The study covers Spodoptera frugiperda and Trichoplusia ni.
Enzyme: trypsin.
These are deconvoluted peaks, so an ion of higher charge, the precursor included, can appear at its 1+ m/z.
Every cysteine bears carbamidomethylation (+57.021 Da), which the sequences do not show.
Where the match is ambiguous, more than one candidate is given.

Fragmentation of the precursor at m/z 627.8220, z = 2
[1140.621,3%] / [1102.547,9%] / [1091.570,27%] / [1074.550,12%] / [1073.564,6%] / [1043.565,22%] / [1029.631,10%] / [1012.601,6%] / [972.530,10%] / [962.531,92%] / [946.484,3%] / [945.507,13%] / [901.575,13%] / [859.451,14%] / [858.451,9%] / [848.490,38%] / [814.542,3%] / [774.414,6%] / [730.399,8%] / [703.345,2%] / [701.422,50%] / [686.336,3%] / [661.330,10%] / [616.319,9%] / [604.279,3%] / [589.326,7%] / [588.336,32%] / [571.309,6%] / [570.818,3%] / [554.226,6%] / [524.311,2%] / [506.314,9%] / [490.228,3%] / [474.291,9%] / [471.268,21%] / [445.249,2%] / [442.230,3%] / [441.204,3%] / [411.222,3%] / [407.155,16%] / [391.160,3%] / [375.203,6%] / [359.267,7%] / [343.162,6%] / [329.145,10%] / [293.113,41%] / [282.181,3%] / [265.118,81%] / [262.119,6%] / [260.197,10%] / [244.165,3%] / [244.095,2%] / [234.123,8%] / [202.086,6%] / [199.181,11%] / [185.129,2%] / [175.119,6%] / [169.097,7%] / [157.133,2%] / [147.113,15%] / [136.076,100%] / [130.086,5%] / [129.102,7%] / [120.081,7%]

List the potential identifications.
  YENFINDVLK 99%

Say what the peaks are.
imm F 120.081, y1-H2O+ 129.102, y1-NH3+ 130.086, imm Y 136.076, y1+ 147.113, internal NF-CO 234.123, internal EN 244.095, y2+ 260.197, internal NF 262.119, a2+ 265.118, b2+ 293.113, internal NDV 329.145, internal IND 343.162, y3+ 359.267, internal NFI 375.203, internal ENF 391.160, b3+ 407.155, internal INDV 442.230, y4+ 474.291, internal FIND 490.228, b4+ 554.226, y5-NH3+ 571.309, y5+ 588.336, y6+ 701.422, y7+ 848.490, y8-NH3+ 945.507, y8+ 962.531, y9-H2O+ 1073.564, y9-NH3+ 1074.550, y9+ 1091.570

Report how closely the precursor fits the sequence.
The error is +0.2 ppm, given a calculated m/z of 627.8219.